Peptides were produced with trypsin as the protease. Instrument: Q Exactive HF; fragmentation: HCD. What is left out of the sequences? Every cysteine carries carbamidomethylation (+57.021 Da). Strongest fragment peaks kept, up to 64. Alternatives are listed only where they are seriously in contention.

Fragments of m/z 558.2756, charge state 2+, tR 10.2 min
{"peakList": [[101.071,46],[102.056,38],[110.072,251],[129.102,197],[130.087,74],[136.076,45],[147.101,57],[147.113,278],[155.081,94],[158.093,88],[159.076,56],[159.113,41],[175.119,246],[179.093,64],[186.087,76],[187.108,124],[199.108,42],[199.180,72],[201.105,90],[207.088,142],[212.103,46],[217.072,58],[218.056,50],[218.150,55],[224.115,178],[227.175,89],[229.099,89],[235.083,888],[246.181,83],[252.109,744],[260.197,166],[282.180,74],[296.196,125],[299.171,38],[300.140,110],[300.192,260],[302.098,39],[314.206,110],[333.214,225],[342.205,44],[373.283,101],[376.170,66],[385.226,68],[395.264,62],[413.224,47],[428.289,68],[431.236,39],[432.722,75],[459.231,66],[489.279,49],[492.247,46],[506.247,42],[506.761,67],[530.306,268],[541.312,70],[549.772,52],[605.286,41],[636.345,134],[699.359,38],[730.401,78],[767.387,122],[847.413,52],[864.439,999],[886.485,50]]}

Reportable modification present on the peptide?
No, nothing to report.

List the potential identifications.
NHPMFVSQR
Confidence in the match: 99%
Lower-ranked matches: none

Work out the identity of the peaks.
immonium Q = 101.07, immonium H = 110.07, y1-NH3 = 158.09, int. VS-CO = 159.11, y1 = 175.12, int. VS = 187.11, int. PM-CO = 201.11, a2 = 224.12, int. PM = 229.10, b2-NH3 = 235.08, b2 = 252.11, int. PMF = 376.17, y7++ = 432.72, y4 = 489.28, y8-H2O++ = 492.25, y5 = 636.35, y6 = 767.39, y7-NH3 = 847.41, y7 = 864.44

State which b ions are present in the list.
b2.

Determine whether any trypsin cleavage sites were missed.
Zero.

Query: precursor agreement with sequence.
Expected m/z 558.2744; deviation +2.2 ppm.

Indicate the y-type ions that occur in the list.
y1, y4, y5, y6 and y7.